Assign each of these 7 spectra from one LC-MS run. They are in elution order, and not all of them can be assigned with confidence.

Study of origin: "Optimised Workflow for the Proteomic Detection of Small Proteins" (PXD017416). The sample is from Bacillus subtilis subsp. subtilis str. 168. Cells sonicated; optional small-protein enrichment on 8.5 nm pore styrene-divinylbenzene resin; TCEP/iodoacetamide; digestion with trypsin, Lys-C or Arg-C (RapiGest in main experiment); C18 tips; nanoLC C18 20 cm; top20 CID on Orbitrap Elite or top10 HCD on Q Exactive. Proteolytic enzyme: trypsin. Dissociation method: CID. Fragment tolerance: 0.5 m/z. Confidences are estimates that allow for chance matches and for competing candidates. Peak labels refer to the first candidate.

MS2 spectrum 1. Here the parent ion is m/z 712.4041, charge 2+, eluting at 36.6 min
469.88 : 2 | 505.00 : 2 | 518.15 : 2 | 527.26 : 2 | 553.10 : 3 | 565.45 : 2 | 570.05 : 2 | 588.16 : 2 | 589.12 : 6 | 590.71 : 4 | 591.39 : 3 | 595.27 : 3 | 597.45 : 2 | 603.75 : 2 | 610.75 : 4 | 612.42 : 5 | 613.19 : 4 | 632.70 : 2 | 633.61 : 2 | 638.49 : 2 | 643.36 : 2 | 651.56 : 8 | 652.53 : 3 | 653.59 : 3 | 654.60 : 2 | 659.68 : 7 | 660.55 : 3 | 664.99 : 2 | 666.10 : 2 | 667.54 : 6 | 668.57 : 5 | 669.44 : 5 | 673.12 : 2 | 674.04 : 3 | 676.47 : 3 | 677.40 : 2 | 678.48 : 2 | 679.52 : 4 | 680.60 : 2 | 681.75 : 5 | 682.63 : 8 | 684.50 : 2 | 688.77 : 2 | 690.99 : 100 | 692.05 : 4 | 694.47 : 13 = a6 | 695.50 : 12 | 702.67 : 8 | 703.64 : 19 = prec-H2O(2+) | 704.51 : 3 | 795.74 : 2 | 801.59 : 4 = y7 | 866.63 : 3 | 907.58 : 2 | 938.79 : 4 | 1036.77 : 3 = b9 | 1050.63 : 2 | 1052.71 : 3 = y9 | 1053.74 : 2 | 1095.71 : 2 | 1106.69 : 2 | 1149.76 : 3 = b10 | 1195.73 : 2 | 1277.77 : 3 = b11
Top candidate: (carb)-TVKNHVSNILQK
Confidence: 20%
Alternatives: TVK(carb)NHVSNILQK (15%); something else (65%)
The fragments leave the site open.

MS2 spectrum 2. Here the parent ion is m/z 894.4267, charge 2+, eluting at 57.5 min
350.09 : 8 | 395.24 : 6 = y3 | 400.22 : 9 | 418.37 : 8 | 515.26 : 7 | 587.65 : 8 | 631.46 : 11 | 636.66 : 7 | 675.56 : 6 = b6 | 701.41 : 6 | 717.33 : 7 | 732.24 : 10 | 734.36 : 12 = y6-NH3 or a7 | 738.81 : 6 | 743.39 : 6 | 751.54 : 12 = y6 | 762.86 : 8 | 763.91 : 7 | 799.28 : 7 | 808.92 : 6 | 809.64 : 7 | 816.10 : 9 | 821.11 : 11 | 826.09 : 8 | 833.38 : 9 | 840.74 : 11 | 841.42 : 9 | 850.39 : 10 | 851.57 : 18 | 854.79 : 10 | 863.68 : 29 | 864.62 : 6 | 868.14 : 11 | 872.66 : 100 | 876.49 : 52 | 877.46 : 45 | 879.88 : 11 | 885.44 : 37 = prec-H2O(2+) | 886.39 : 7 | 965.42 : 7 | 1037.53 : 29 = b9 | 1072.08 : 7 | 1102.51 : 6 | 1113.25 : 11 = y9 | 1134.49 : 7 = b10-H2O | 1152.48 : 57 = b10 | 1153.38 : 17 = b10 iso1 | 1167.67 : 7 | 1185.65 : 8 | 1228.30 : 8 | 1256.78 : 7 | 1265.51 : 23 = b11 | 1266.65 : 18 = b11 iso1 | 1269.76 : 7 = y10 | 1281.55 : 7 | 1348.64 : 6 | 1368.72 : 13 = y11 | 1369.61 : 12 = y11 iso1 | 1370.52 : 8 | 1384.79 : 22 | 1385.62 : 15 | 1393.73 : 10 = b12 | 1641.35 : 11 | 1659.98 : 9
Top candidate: (cam)-YAGAVRSC(cam)DDIQTFK
Confidence: 60%
Alternatives: something else (40%)

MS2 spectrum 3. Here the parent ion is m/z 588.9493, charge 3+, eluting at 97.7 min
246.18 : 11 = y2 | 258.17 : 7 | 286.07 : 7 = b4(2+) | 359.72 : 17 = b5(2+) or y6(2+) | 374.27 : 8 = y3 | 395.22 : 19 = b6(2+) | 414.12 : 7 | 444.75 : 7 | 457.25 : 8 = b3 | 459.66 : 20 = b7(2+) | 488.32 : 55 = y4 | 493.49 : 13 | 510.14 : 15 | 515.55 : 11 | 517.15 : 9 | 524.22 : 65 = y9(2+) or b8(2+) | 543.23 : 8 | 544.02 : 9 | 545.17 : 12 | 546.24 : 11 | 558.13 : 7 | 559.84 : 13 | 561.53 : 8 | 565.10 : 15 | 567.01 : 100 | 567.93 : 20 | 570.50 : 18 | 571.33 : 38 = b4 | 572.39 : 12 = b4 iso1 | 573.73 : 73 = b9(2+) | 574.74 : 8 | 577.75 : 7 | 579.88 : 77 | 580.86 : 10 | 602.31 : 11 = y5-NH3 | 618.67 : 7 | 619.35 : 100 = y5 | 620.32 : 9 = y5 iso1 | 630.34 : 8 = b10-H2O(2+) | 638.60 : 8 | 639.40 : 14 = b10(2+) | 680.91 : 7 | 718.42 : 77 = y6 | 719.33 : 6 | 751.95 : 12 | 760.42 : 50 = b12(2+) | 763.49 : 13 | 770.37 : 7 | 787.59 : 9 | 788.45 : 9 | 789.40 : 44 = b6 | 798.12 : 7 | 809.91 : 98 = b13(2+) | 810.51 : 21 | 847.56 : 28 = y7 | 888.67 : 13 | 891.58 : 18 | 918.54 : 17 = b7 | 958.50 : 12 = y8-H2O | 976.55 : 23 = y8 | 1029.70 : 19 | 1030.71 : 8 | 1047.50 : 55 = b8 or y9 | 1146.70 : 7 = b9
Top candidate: (carb)-RQENFAEEVMNQVK
Confidence: 85%
Alternatives: something else (15%)
Share of listed intensity explained: 61%
Backbone bonds with an ion: 10 of 13
Taxon: Bacillus subtilis
Order not shown by the fragments: R1-E3, F5-A6

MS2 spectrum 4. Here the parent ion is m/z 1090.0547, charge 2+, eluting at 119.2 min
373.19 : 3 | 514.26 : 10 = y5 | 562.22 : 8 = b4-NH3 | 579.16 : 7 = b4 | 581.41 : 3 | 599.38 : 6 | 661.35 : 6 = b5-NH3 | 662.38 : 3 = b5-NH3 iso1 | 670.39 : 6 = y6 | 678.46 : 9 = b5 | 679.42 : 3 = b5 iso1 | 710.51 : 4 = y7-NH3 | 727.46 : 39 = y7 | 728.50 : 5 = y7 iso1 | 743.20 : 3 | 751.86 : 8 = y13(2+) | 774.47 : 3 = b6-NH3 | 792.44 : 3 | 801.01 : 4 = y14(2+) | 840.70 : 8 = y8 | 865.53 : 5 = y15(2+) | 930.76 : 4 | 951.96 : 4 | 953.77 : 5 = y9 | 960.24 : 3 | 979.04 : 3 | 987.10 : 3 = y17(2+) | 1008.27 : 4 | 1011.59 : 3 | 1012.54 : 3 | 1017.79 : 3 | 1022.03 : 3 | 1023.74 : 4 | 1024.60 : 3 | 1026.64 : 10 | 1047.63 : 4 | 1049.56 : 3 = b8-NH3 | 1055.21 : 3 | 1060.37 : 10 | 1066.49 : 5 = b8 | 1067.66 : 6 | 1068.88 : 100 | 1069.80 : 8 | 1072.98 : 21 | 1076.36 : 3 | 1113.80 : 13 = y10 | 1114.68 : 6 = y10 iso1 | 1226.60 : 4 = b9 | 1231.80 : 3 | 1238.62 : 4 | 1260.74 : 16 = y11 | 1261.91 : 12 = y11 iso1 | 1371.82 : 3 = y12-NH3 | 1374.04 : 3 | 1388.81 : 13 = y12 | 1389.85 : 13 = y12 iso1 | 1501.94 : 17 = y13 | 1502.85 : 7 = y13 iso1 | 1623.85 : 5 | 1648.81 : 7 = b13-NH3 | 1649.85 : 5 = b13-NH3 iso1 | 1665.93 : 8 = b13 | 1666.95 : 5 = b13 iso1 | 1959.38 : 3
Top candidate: (carb)-YNEEVIQFC(cam)LIGRPNVGK
Confidence: 80%
Alternatives: something else (20%)

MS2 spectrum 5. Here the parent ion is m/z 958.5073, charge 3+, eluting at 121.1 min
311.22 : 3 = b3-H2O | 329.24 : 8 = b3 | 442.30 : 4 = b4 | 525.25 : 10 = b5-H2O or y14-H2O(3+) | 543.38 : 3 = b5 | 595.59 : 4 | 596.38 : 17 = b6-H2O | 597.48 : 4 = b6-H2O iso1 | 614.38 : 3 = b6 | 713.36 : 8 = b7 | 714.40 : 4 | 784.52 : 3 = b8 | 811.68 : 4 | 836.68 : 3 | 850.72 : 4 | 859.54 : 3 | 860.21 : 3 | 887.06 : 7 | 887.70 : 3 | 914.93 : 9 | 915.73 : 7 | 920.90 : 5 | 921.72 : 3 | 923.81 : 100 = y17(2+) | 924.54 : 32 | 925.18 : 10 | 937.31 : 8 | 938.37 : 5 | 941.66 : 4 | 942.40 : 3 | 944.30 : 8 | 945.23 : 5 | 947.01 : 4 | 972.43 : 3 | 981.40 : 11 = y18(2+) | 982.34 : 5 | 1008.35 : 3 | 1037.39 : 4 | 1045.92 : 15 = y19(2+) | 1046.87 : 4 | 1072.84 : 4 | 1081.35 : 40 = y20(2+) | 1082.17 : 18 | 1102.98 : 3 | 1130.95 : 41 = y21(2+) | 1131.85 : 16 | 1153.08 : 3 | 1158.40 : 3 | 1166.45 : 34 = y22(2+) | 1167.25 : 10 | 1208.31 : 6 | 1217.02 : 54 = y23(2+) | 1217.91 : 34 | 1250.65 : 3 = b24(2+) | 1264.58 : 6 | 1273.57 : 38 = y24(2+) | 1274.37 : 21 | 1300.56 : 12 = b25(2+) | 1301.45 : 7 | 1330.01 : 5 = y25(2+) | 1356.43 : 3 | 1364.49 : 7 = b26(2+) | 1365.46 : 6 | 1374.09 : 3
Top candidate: (carb)-ATILTAVAEDPTGYGRIIRSENGAVQK
Confidence: 85%
Alternatives: something else (15%)
Share of listed intensity explained: 59%
Backbone bonds with an ion: 12 of 26
Taxon: Bacillus subtilis
Order not shown by the fragments: A1-T2, P11-A24

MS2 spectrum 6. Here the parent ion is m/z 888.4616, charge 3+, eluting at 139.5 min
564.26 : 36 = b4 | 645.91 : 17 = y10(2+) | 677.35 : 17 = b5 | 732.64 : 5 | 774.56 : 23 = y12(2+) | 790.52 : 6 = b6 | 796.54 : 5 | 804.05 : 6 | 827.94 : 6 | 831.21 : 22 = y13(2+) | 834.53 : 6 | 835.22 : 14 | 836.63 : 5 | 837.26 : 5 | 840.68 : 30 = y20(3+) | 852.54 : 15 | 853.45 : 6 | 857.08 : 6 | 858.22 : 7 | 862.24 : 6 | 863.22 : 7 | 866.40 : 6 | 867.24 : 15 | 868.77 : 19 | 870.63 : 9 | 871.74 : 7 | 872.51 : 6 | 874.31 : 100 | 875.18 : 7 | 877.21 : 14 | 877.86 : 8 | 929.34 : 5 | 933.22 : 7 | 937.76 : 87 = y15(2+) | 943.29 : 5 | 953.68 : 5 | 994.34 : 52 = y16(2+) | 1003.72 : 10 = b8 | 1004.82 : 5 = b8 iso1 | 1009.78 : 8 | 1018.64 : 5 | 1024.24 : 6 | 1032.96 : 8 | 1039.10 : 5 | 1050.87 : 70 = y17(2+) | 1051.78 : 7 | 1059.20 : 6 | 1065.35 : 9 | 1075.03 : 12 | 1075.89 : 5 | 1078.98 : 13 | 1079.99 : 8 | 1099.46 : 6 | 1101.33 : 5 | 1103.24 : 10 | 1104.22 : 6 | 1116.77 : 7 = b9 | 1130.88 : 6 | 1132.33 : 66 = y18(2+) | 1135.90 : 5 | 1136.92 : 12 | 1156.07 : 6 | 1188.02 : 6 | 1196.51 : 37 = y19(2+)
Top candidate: (carb)-TQQYLLNVLEQYPQDRIEIEK
Confidence: 35%
Alternatives: something else (65%)

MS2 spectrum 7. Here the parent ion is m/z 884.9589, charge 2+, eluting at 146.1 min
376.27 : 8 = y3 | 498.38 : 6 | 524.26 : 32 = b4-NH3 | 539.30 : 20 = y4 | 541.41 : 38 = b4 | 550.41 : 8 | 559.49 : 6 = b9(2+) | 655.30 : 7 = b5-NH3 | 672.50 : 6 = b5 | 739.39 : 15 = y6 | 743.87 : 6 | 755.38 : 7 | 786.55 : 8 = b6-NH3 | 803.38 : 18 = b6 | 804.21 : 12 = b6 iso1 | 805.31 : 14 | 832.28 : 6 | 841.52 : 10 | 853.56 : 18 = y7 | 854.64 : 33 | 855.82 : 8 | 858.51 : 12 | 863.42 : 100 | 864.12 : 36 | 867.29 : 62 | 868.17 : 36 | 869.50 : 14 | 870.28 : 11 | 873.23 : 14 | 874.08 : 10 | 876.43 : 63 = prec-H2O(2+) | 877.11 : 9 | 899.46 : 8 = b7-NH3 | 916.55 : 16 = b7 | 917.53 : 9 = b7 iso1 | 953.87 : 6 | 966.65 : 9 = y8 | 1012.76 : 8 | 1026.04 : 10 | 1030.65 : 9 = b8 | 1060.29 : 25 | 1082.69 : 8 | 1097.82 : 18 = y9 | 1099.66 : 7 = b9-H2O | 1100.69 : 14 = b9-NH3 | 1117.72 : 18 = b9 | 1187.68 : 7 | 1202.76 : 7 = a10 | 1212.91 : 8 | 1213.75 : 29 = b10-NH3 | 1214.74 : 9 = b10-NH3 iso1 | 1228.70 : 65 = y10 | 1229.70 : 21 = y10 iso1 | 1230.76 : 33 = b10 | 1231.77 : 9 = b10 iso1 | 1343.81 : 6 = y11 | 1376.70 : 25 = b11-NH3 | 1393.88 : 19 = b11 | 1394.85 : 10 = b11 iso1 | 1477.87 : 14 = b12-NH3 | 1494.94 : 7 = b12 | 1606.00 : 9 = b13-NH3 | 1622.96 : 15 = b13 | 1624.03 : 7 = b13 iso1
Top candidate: (carb)-RLLDMMINSIYTQK
Confidence: 75%
Alternatives: something else (25%)